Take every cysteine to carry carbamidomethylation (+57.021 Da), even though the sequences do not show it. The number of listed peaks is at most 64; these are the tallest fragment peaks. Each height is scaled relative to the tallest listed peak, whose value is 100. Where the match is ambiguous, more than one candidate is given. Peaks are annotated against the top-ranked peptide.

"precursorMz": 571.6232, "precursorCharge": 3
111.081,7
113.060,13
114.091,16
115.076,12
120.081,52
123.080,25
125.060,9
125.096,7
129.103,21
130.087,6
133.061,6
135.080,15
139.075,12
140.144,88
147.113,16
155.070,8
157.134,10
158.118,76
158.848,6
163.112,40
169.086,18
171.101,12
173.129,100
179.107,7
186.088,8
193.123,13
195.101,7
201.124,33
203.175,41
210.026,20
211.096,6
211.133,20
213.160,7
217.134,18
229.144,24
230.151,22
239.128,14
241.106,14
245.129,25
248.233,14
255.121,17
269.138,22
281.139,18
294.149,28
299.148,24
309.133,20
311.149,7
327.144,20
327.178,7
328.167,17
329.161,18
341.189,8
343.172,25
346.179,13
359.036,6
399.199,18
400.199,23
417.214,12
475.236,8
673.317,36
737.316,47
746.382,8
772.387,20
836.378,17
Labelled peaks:
- a2, 173.13
- imm. F, 120.08
- y6, 737.32
- y6-CH4SO, 673.32
- b2, 201.12
- y2, 294.15
- y2-CH4SO, 230.15
- y1-H2O, 129.10
- y7-CH4SO, 772.39
- int. PFT-H2O, 328.17
- y7, 836.38
- y1, 147.11
- int. PFT, 346.18
- int. PFTA, 417.21
- y8 2+, 475.24
- b7-H2O, 746.38
- y1-NH3, 130.09
Sequence: TVFPFTAIVGQEEM[Oxidation]K [0.90]
Elemental formula: C78H121N17O24S
Calculated mass: 1711.8491 Da
Intensity explained: 35%
Cleavages seen: 6 of 14
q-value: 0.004
Protein: Mg-protoporphyrin IX chelatase (Synpcc7942_0583, Q31QQ4)
Taxon: Synechococcus elongatus
Neutral mass: 1711.848 Da
Order not fixed by the main ion series: T1-V2, F3-A7, G10-E13

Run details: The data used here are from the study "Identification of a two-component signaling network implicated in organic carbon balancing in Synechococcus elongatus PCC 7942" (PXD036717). Sample origin: Synechococcus elongatus PCC 7942 = FACHB-805. The sample: strain: PCC 7942; material: cells; genotype: sucrose export strain (CscB-SPS); extract: streptavidin-enriched biotinylated proteins; comparison: ManS-APEX2 bait versus parent strain without fusion. The enzyme used for digestion was trypsin. Instrument of acquisition: Q Exactive. Peaks come from MaxQuant's processed lists, in which most multiply charged fragments are given as 1+.